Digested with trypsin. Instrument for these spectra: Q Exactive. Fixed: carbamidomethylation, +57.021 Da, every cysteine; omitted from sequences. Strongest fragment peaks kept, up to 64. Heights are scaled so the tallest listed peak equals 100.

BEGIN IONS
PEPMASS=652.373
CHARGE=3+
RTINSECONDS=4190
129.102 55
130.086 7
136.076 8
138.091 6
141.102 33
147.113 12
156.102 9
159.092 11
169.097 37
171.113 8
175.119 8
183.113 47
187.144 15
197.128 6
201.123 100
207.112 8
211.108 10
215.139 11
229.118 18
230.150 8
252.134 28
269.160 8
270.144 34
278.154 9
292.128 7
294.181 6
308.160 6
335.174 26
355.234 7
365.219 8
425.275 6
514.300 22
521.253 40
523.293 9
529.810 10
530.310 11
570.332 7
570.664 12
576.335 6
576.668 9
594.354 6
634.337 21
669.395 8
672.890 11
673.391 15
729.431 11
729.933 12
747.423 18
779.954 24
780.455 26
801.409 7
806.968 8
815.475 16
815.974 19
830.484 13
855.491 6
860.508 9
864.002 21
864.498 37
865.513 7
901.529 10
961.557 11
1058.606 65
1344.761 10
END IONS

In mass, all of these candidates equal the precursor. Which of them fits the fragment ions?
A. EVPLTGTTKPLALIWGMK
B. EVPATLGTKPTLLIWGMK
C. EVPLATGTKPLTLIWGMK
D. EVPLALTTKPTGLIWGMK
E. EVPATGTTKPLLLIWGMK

Best fit: B
b and y ions matched in the spectrum: 9 for A, 17 for B, 14 for C, 10 for D and 12 for E.

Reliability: 99%
What each peak is: y1-18 at 129.102, y1-17 at 130.086, int(PA-28) at 141.102, y1 at 147.113, W immonium at 159.092, int(PA) at 169.097, int(LG) at 171.113, int(TL-28) at 187.144, int(VP) at 197.128, a2 at 201.123, b2-18 at 211.108, int(TL) at 215.139, b2 at 229.118, int(TK) at 230.150, int(PAT-18) at 252.134, int(PAT) at 270.144, y2 at 278.154, b3-18 at 308.160, y3 at 335.174, int(PTLL) at 425.275, y4 at 521.253, y9(2+) at 529.810, y9(2+)+i at 530.310, y16(3+) at 576.335, y16(3+)+i at 576.668, y5 at 634.337, y12(2+) at 672.890, y12(2+)+i at 673.391, y13(2+) at 729.431, y13(2+)+i at 729.933, y6 at 747.423, y14(2+) at 779.954, y14(2+)+i at 780.455, y15-17(2+) at 806.968, y15(2+) at 815.475, y15(2+)+i at 815.974, b16-18(2+) at 830.484, y16-17(2+) at 855.491, y7 at 860.508, y16(2+) at 864.002, y16(2+)+i at 864.498, y8 at 961.557, y9 at 1058.606, y12 at 1344.761